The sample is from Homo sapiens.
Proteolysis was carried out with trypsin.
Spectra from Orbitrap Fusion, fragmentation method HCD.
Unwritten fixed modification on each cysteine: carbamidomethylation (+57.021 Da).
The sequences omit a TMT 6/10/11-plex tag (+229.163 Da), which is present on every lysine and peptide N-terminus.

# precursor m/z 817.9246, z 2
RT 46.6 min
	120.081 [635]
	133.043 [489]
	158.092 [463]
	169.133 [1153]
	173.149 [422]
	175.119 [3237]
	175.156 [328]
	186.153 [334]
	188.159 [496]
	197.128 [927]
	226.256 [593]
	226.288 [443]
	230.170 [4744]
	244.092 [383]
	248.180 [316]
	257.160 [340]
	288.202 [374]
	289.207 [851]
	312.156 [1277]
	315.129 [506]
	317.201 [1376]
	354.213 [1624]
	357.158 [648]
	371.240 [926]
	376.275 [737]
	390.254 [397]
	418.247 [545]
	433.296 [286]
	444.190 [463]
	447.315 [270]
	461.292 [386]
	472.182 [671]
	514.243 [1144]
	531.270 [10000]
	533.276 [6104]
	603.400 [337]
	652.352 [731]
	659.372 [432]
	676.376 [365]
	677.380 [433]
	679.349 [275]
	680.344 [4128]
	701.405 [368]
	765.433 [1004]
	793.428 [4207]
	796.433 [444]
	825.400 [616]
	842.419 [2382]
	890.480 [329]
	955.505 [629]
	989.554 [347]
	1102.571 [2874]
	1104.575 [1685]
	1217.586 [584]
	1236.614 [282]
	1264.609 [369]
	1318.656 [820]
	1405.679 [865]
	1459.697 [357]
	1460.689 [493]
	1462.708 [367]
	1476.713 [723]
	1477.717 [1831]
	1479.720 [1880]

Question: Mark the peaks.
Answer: 120.08: immonium F, 133.04: immonium C(cam), 158.09: y1-NH3, 169.13: internal-PV-CO, 175.12: y1, 197.13: internal-PV, 230.17: whole tag, 257.16: y2-NH3, 289.21: a1, 312.16: internal-PVD, 317.20: b1, 354.21: y3-NH3, 357.16: internal-CPV, 371.24: y3, 390.25: a2, 418.25: b2, 472.18: internal-PVDC, 514.24: y4-NH3, 531.27: y4, 533.28: b3, 652.35: a4, 680.34: b4, 765.43: a5, 793.43: b5, 842.42: y7, 890.48: b6, 955.51: y8, 989.55: b7, 1102.57: y9, 1104.58: b8, 1217.59: y10, 1236.61: a9, 1264.61: b9

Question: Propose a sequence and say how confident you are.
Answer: STDFLPVDCPVR 99%

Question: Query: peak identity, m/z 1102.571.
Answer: The peak at m/z 1102.571 belongs to y9, i.e. the last 9 residues (FLPVDCPVR), charge 1+.